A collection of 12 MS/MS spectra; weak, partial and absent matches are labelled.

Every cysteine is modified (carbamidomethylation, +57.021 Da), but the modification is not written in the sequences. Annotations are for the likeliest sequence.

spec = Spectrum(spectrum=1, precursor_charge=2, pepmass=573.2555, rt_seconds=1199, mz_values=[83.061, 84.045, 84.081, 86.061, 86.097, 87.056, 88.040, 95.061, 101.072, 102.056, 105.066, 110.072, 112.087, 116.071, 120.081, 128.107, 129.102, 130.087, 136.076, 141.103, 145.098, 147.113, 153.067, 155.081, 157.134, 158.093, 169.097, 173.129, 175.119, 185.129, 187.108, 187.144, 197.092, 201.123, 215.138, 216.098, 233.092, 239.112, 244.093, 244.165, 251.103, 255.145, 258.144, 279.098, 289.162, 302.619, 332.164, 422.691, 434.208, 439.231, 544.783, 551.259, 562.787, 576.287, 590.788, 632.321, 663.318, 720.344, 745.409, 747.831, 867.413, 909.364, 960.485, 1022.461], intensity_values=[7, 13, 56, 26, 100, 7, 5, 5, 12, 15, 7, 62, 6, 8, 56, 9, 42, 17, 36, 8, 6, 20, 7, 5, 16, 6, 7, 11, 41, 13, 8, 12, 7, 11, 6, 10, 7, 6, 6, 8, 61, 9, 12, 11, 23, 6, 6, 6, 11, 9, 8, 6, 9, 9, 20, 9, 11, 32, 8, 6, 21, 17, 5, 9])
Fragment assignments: 110.07 (Imm-H), 251.10 (a_2), 120.08 (Imm-F), 175.12 (y_1), 136.08 (Imm-Y), 720.34 (y_6), 867.41 (y_7), 434.21 (y_7^2+), 279.10 (b_2), 663.32 (y_5), 576.29 (y_4), 439.23 (y_3), 158.09 (y_1-NH3), 112.09 (Imm-R-NH3), 332.16 (y_5^2+), 88.04 (a_1)
Best match: DYFGSHTYR
Chance of being right: 0.99
Close rivals: none found
Modified residues: none; Share of listed intensity explained: 37%

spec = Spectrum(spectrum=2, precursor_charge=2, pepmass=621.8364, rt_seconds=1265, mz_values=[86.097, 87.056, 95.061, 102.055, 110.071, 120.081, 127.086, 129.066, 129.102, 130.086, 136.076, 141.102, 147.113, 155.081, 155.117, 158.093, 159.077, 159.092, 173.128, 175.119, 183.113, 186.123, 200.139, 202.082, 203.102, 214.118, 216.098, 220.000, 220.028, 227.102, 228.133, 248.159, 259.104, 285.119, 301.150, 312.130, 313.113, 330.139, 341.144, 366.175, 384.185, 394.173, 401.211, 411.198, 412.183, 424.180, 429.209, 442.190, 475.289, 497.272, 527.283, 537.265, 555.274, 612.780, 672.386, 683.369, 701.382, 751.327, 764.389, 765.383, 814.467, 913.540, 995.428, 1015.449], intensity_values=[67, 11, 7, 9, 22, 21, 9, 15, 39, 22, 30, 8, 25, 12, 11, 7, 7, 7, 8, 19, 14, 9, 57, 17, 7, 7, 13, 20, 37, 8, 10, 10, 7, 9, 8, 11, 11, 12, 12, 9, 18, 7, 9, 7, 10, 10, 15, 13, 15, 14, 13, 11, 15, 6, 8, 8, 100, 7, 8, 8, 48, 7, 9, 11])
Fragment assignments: 701.38 (y_6), 86.10 (Imm-L/I), 814.47 (y_7), 129.10 (y_1-H2O), 147.11 (y_1), 130.09 (y_1-NH3), 429.21 (b_5), 475.29 (y_4), 129.07 (b_2), 555.27 (int PENTL), 442.19 (int PENT), 216.10 (b_3), 341.14 (int PEN), 330.14 (b_4), 87.06 (Imm-N), 312.13 (b_4-H2O), 313.11 (b_4-NH3), 412.18 (b_5-NH3), 401.21 (a_5), 102.06 (Imm-E), 301.15 (int SNV), 683.37 (y_6-H2O), 913.54 (y_8), 411.20 (b_5-H2O), 259.10 (int GSN)
Best match: AGSNVLPENTLK
Chance of being right: 0.99
Close rivals: none found
Modified residues: none; Share of listed intensity explained: 50%

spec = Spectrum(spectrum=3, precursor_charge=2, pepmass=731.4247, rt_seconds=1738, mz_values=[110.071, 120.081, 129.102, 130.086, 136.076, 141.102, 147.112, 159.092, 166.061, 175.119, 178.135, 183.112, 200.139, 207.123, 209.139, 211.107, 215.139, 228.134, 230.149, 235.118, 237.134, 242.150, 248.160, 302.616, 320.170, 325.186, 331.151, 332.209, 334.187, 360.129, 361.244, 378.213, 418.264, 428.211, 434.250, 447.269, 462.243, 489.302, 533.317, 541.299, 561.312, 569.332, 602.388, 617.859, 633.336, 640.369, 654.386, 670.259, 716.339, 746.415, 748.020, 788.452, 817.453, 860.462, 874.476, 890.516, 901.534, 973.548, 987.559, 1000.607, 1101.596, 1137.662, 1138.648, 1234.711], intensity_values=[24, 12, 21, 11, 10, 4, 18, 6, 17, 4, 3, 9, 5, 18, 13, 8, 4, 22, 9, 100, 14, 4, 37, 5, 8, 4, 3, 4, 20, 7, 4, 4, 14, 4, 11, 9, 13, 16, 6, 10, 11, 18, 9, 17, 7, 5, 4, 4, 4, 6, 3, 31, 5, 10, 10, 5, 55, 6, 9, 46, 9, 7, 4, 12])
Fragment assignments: 235.12 (int PH), 901.53 (y_9), 1000.61 (y_10), 248.16 (y_2), 788.45 (y_8), 110.07 (Imm-H), 228.13 (b_2), 129.10 (y_1-H2O), 334.19 (int PHV), 207.12 (int PH-CO), 569.33 (y_11^2+), 147.11 (y_1), 617.86 (y_12^2+), 489.30 (y_5), 418.26 (y_4), 237.13 (int HV), 209.14 (int HV-CO), 462.24 (b_4), 1234.71 (y_12), 434.25 (a_4), 561.31 (b_5), 130.09 (y_1-NH3), 860.46 (b_8), 602.39 (y_6), 447.27 (int PHVL), 230.15 (y_2-H2O), 1101.60 (b_11), 211.11 (b_2-NH3), 1137.66 (y_11), 633.34 (int PHVLGE), 533.32 (a_5), 973.55 (b_9), 200.14 (a_2), 242.15 (int IAG), 325.19 (b_3), 361.24 (y_3), 215.14 (int IT)
Best match: INPHVLGEIAGITK
Chance of being right: 0.99
Close rivals: none found
Modified residues: none; Share of listed intensity explained: 79%

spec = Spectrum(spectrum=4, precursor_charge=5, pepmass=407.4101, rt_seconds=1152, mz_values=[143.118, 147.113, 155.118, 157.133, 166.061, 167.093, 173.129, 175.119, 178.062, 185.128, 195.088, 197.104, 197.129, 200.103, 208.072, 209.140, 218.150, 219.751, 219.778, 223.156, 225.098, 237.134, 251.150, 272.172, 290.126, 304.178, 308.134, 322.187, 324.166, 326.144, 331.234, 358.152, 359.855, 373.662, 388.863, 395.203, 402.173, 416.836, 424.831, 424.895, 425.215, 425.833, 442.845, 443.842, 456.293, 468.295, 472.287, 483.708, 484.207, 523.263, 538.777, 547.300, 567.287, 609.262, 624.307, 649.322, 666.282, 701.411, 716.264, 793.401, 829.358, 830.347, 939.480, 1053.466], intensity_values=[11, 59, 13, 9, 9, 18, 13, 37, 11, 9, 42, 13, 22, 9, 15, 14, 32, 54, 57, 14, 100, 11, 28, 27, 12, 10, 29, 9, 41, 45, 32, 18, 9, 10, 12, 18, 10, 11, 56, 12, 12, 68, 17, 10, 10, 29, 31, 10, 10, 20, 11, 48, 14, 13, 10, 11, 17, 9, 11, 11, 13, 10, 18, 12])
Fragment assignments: 147.11 (y_1), 326.14 (b_3), 324.17 (int SHV), 218.15 (y_2), 331.23 (y_3), 308.13 (b_3-H2O), 468.30 (y_4), 395.20 (int SHVA), 358.15 (int YGH), 939.48 (y_8), 567.29 (y_10^2+), 425.22 (b_4), 538.78 (y_9^2+), 624.31 (b_6), 322.19 (int HLA)
Best match: TSHVAQIYGHEDNIHLAK
Chance of being right: 0.99
Close rivals: none found
Modified residues: none; Share of listed intensity explained: 27%

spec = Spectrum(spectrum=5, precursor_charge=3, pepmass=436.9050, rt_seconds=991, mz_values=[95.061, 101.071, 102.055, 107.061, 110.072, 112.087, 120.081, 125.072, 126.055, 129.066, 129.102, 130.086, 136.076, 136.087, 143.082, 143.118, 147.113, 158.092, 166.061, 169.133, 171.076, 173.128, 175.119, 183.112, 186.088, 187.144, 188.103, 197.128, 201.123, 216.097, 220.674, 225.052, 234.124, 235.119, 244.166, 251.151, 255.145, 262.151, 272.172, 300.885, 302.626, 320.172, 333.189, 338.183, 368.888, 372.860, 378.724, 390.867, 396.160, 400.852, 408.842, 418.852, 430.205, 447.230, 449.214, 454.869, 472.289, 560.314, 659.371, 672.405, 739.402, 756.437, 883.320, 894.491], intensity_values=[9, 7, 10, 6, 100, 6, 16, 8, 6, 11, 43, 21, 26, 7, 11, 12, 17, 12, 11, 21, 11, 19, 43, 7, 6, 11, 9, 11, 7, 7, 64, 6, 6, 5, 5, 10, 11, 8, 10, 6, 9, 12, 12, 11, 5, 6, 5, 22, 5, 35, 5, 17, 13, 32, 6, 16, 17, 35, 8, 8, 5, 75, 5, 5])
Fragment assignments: 110.07 (Imm-H), 756.44 (y_7), 175.12 (y_1), 560.31 (y_5), 447.23 (y_4), 430.21 (y_4-NH3), 333.19 (y_3), 158.09 (y_1-NH3), 320.17 (int SIH-H2O), 338.18 (int SIH), 188.10 (a_2), 262.15 (y_2), 216.10 (b_2), 112.09 (Imm-R-NH3), 378.72 (y_7^2+), 739.40 (y_7-NH3)
Best match: NTSIHPVINASR
Chance of being right: 0.99
Close rivals: none found
Modified residues: none; Share of listed intensity explained: 39%

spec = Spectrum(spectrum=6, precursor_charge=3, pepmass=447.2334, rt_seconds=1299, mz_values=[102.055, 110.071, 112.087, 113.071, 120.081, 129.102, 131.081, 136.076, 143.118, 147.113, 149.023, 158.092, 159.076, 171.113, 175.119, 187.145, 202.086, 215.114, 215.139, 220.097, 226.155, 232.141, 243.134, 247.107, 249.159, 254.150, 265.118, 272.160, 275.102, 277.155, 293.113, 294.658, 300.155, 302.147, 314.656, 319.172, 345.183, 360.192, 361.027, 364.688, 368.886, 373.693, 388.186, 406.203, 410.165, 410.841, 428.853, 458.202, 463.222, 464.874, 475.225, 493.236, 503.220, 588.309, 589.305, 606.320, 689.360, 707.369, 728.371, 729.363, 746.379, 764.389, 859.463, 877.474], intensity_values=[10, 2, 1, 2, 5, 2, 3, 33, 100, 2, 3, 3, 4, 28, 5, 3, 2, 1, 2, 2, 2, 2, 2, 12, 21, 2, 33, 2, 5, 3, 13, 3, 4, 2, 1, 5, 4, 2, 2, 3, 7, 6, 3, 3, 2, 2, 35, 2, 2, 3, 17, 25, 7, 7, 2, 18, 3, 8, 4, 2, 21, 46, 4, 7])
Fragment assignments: 764.39 (b_7), 136.08 (Imm-Y), 249.16 (a_2), 746.38 (b_7-H2O), 102.06 (Imm-E), 877.47 (y_8), 373.69 (y_7-H2O^2+), 175.12 (y_1), 300.16 (int EGL), 859.46 (y_8-H2O), 158.09 (y_1-NH3), 277.16 (b_2), 406.20 (b_3), 388.19 (b_3-H2O), 254.15 (int GLT-H2O), 272.16 (int GLT), 463.22 (b_4), 112.09 (Imm-R-NH3)
Best match: IYEGLTSTSGRR
Chance of being right: 0.30
Close rivals: IEGHGVTDNIQR isolated at M+1 0.05

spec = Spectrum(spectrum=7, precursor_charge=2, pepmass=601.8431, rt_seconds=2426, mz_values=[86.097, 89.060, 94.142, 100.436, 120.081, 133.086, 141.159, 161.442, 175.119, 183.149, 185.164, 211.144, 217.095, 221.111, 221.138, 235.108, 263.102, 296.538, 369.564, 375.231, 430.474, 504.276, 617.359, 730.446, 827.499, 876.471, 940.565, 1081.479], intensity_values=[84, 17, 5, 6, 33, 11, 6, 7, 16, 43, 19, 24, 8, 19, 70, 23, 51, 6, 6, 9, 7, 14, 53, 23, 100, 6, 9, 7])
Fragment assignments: 827.50 (y_7), 86.10 (Imm-L/I), 617.36 (y_5), 263.10 (b_2), 183.15 (int IP-CO), 120.08 (Imm-F), 211.14 (int IP), 235.11 (a_2), 730.45 (y_6), 175.12 (y_1), 504.28 (y_4), 375.23 (y_3)
Best match: FDIPILESLR
Chance of being right: 0.99
Close rivals: none found
Modified residues: none; Share of listed intensity explained: 69%

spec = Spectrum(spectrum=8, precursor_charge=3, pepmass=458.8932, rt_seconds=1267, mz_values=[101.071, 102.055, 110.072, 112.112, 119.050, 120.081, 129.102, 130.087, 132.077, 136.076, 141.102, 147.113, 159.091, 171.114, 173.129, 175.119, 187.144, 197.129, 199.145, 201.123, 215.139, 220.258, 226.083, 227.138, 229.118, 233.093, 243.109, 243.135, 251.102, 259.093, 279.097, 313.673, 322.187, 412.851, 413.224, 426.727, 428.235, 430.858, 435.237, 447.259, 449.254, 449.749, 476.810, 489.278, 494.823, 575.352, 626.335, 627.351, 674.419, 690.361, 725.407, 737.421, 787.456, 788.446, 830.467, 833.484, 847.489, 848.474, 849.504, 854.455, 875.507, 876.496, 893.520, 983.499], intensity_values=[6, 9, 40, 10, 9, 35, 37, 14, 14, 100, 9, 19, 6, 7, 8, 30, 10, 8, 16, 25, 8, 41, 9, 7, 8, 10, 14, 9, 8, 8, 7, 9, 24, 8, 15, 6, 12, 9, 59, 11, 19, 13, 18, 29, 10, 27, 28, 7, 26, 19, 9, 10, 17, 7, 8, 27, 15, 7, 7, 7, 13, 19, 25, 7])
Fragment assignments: 136.08 (Imm-Y), 110.07 (Imm-H), 175.12 (y_1), 489.28 (y_5), 626.34 (y_6), 313.67 (y_6^2+), 102.06 (Imm-E), 725.41 (y_7), 251.10 (a_2), 854.46 (y_8), 279.10 (b_2), 983.50 (y_9)
Best match: YDIEEVHGSGIR
Chance of being right: 0.99
Close rivals: none found
Modified residues: none; Share of listed intensity explained: 26%

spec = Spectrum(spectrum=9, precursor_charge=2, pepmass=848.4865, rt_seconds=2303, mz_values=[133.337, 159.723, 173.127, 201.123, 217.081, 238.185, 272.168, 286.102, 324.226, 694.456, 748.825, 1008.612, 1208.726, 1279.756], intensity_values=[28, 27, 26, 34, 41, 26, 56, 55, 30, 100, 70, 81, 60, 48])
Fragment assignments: 694.46 (y_6), 1008.61 (y_9), 1208.73 (y_11), 272.17 (y_2), 286.10 (b_3-H2O), 1279.76 (y_12), 217.08 (b_2), 201.12 (int SI), 324.23 (int IPL), 173.13 (int SI-CO)
Best match: SESIASLSNIPLLVPR
Chance of being right: 0.90
Close rivals: none found
Modified residues: none; Share of listed intensity explained: 78%

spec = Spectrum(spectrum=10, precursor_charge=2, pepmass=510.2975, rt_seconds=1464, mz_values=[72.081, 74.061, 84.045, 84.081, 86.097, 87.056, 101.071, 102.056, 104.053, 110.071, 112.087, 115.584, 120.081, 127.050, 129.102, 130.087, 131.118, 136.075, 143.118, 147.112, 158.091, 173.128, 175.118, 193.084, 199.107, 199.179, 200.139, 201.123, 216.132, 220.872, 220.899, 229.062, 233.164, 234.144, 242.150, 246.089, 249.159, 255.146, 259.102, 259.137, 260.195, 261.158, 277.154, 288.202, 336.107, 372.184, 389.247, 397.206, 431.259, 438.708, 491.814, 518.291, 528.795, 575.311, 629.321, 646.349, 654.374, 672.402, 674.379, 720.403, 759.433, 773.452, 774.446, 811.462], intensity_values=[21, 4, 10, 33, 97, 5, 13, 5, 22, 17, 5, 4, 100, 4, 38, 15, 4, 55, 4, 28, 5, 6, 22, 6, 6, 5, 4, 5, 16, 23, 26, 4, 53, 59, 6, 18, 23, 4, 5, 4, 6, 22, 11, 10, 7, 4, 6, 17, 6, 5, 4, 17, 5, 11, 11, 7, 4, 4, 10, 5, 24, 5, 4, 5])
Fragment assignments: 120.08 (Imm-F), 86.10 (Imm-L/I), 233.16 (a_2), 129.10 (y_1-H2O), 84.08 (Imm-K-NH3), 147.11 (y_1), 759.43 (y_7), 261.16 (b_2), 518.29 (y_5), 216.13 (y_4^2+), 130.09 (y_1-NH3), 101.07 (Imm-Q), 629.32 (b_6-NH3), 84.05 (Imm-Q-NH3), 646.35 (b_6), 431.26 (y_4), 242.15 (int LQ), 260.20 (y_2), 259.10 (int SGN), 87.06 (Imm-N), 372.18 (int SGNI)
Best match: FLLQSGNIK
Chance of being right: 0.85
Close rivals: none found
Modified residues: none; Share of listed intensity explained: 52%

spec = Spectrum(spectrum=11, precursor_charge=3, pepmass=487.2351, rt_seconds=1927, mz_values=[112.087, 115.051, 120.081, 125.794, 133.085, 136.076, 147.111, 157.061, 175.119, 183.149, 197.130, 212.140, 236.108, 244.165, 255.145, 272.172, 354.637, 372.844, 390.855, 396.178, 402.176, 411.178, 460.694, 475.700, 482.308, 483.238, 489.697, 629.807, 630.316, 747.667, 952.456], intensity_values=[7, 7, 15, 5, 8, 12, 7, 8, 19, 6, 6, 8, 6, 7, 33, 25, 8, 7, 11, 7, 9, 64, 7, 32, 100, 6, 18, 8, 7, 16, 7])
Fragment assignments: none made
Best match: no confident match

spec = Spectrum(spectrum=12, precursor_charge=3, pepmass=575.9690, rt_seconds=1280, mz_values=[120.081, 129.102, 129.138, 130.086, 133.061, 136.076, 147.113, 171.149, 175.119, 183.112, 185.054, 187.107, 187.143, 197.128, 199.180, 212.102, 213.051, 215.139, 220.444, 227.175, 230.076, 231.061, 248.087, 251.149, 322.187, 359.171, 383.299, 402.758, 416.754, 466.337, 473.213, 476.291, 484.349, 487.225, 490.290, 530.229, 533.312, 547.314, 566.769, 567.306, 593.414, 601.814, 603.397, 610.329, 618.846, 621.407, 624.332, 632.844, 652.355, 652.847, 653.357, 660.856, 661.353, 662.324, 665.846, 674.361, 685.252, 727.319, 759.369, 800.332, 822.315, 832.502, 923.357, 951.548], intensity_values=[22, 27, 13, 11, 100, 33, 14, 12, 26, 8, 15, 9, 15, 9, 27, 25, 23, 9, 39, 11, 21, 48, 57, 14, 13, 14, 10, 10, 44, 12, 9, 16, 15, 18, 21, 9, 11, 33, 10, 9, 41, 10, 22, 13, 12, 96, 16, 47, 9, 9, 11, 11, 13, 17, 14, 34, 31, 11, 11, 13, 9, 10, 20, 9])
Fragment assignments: none made
Best match: none found

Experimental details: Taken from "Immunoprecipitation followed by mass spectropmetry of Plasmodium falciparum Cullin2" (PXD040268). The sample derives from Plasmodium falciparum 3D7. enzyme=trypsin. The mass spectrometer used was Q Exactive HF, with HCD as the fragmentation method.